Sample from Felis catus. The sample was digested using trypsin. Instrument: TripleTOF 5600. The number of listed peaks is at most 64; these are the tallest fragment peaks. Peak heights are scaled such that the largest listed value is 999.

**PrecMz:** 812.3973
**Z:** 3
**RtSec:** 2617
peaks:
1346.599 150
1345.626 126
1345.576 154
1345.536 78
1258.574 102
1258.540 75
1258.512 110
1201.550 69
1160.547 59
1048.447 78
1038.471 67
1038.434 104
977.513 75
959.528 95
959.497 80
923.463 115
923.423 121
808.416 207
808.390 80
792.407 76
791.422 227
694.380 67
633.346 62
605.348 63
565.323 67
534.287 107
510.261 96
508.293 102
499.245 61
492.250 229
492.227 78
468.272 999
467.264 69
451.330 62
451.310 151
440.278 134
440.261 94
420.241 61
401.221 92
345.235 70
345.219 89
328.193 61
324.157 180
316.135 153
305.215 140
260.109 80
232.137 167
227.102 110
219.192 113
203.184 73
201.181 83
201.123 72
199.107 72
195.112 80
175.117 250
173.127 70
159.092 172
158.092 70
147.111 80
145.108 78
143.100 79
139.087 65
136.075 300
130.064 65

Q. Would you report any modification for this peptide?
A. Yes: an iTRAQ 8-plex tag on the N-terminus.

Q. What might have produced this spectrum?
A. [iTRAQ8plex]-YPPEVSISGYDDNWYLGR [0.99]

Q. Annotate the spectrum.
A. 468.272 -> b(1); 136.075 -> immonium Y; 175.117 -> y(1); 791.422 -> b(4); 808.416 -> y(6); 159.092 -> immonium W; 232.137 -> y(2); 1345.576 -> y(11); 440.278 -> a(1); 923.423 -> y(7); 227.102 -> int(PE); 508.293 -> y(4); 959.528 -> b(6)-18; 345.219 -> y(3); 195.112 -> int(PP); 977.513 -> b(6); 1258.540 -> y(10); 201.123 -> int(SI); 199.107 -> int(PE-28); 158.092 -> y(1)-17; 173.127 -> int(SI-28); 1201.550 -> y(9); 565.323 -> b(2); 694.380 -> y(5); 1038.471 -> y(8); 328.193 -> y(3)-17

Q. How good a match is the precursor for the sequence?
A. The calculated value is m/z 812.3989, and the resulting error is -1.9 ppm.

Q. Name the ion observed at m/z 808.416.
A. m/z 808.416 is due to y(6), that is, the last 6 residues (NWYLGR), charge 1+.

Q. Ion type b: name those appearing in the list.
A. b1, b2, b4 and b6.